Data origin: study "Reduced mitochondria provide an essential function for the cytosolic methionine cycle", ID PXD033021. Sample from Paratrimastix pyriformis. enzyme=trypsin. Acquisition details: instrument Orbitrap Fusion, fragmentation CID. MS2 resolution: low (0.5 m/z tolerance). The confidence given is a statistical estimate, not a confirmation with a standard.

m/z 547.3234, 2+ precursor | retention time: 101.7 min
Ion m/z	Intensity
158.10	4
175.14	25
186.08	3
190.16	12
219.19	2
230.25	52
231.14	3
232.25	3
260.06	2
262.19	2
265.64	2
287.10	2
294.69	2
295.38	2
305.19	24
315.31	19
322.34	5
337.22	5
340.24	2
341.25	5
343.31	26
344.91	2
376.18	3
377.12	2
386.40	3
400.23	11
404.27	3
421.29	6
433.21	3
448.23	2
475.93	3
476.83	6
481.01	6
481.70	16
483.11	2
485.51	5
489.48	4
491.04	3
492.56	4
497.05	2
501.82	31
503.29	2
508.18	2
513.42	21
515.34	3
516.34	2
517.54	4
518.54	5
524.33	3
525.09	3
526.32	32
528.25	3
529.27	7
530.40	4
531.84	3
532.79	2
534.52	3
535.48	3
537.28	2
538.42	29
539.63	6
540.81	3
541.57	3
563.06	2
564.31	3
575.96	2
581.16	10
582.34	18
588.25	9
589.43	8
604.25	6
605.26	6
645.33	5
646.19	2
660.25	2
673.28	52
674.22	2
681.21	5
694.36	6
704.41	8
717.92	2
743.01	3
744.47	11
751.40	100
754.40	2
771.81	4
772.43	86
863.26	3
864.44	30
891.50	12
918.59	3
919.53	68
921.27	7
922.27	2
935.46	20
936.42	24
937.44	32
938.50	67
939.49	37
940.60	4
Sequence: (tmt)-IGLC(cam)VFR
Est. probability: 99%
Lower-ranked matches: none in contention
Mods: a TMT 6/10/11-plex tag on the N-terminus and carbamidomethylation on C4; Monoisotopic mass: 1092.6317 Da; Cleavages seen: 6 of 6; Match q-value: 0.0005; From protein: Uncharacterized protein (PAPYR_6354, A0ABQ8UFN8); Taxon: Paratrimastix pyriformis; Precursor neutral mass: 1092.632 Da
Peak assignments: y1-NH3 (158.10); y1 (175.14); y2-NH3 (305.19); a1 (315.31); b1 (343.31); b2 (400.23); y3-NH3 (404.27); y3 (421.29); b3 (513.42); prec-H2O²⁺ (538.42); y4 (581.16); b4 (673.28); b4 isotope (674.22); y5 (694.36); a5 (744.47); y6 (751.40); b5-H2O (754.40); b5 (772.43); a6 (891.50); b6 (919.53)